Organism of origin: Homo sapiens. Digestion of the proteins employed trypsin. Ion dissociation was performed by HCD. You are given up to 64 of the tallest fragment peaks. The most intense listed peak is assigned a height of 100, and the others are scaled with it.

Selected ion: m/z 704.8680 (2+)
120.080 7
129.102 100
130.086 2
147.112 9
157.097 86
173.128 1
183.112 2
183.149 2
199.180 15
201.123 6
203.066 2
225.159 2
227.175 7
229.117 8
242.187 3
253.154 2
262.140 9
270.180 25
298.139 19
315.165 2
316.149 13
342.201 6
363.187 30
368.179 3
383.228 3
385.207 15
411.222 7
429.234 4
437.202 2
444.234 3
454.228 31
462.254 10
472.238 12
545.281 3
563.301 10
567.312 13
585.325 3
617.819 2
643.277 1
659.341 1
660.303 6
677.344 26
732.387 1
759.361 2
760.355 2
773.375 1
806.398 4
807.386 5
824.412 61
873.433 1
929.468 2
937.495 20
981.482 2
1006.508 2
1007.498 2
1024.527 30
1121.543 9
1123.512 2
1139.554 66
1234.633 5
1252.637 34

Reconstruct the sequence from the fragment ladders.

The precursor ion (m/z 704.8680, charge 2+) has a neutral mass of 1407.721 Da.

Here is the y series, read from the C-terminus and starting from water plus a proton (19.018):
y1 147.112: +128.094 = K
y2 262.140: +115.028 = D
y3 363.187: +101.047 = T
y4 462.254: +99.067 = V
y5 563.301: +101.047 = T
y6 677.344: +114.043 = N
y7 824.412: +147.068 = F
y8 937.495: +113.083 = L/I
y9 1024.527: +87.032 = S
y10 1139.554: +115.027 = D
y11 1252.637: +113.083 = L/I
The gap from the last y ion to the whole peptide (MH+) is 156.09, which corresponds to a gap consistent with R, or G + V

Series: b; read from: N-terminus; start: a proton (1.007):
b? 157.097: +156.090 = a gap consistent with R, or G + V
b? 270.180: +113.083 = L/I
b? 385.207: +115.027 = D
b? 472.238: +87.031 = S
b? 585.325: +113.087 = L/I
b? 732.387: +147.062 = F

So far the sequence reads [156.090 Da]LDSLFNTVTDK, with masses in place of the unread parts. L stands for leucine or isoleucine, which have the same mass.

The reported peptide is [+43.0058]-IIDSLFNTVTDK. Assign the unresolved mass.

156.090: [+43.0058]-I, 156.090 by calculation
Whole peptide: calculated 1407.725 Da, measured 1407.721.

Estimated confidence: 0.99
Peaks accounted for: 147.112 = y1, 262.140 = y2, 363.187 = y3, 462.254 = y4, 563.301 = y5, 677.344 = y6, 824.412 = y7, 937.495 = y8, 1024.527 = y9, 1139.554 = y10, 1252.637 = y11, 157.097 = b1, 270.180 = b2, 385.207 = b3, 472.238 = b4, 585.325 = b5, 732.387 = b6, 130.086 = y1-NH3, 806.398 = y7-H2O, 807.386 = y7-NH3, 1006.508 = y9-H2O, 1007.498 = y9-NH3, 1121.543 = y10-H2O, 1234.633 = y11-H2O, 617.819 = y11-H2O 2+, 454.228 = b4-H2O, 567.312 = b5-H2O, 929.468 = b8-H2O, 129.102 = a1, 242.187 = a2, 173.128 = int. SL-CO, 183.112 = int. SL-H2O, 201.123 = int. SL, 203.066 = int. DS, 229.117 = int. ID, 298.139 = int. IDS-H2O, 315.165 = int. NTV, 316.149 = int. IDS, 429.234 = int. IDSL, 120.080 = Imm-F